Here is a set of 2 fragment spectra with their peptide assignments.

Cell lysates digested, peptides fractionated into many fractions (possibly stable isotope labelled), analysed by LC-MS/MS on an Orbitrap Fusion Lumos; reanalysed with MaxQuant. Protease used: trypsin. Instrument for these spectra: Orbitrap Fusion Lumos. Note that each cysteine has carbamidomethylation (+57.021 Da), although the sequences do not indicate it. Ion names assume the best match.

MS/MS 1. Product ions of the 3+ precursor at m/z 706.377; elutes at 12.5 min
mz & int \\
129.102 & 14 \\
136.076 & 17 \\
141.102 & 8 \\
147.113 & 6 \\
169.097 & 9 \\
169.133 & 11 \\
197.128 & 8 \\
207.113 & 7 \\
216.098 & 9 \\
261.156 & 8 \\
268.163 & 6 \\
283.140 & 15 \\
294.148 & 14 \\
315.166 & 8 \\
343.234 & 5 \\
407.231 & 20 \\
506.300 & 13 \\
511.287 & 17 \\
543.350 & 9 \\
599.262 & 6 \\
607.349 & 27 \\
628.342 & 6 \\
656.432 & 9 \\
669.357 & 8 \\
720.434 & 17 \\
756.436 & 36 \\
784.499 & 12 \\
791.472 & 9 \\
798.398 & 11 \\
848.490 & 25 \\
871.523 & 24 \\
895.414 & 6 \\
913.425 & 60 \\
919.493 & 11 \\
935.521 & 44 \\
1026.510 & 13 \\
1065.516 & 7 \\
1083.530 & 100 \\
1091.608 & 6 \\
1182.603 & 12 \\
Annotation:
147.113 y1 +K
294.148 y2 +M(+15.99)
407.231 y3 +L
506.300 y4 +V
607.349 y5 +T
720.434 y6 +L
791.472 y7 +A
848.490 y8 +G
935.521 y9 +S
1091.608 y11 +GV
315.166 b3 +KGE
511.287 b5 +PV
669.357 b7 +SA
798.398 b8 +E
913.425 b9 +D
1026.510 b10 +L
1083.530 b11 +G
1182.603 b12 +V
129.102 y1-H2O
343.234 y3-CH4SO
543.350 y5-CH4SO
656.432 y6-CH4SO
871.523 y9-CH4SO
169.097 b2-NH3
895.414 b9-H2O
1065.516 b11-H2O
169.133 internal PV-CO
197.128 internal PV
216.098 internal SGA
Best match: KGEPVSAEDLGVSGALTVLM(+15.99)K
Estimated probability: 99%
Modified residues: oxidation on M20
Elemental formula: C91H157N23O32S
Explained intensity: 80%
Cleavages seen: 16 of 20

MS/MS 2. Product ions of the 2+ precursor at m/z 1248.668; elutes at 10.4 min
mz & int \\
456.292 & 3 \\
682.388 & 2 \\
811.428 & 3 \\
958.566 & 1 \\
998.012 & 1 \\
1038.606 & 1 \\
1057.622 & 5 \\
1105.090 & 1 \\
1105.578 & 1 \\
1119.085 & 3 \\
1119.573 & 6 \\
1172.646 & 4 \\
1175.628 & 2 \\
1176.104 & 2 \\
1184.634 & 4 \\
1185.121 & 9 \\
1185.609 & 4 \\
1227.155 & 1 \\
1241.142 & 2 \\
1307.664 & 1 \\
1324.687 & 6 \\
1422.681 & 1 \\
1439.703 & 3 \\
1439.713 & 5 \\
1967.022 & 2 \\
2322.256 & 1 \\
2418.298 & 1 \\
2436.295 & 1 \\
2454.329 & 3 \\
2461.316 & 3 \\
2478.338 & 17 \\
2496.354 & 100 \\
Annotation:
958.566 y10
1057.622 y11 +V
1172.646 y12 +D
456.292 b4
682.388 b6 +PE
811.428 b7 +E
1324.687 b11
1439.713 b12 +D
998.012 b19^2+
1119.085 b21^2+ +LE
1175.628 b22^2+ +I
1307.664 b11-NH3
1422.681 b12-NH3
Best match: IVSRPEELREDDVGTGAGLLEIK
Estimated probability: 90%
Modified residues: none
Elemental formula: C107H182N30O38
Explained intensity: 18%
Cleavages seen: 9 of 22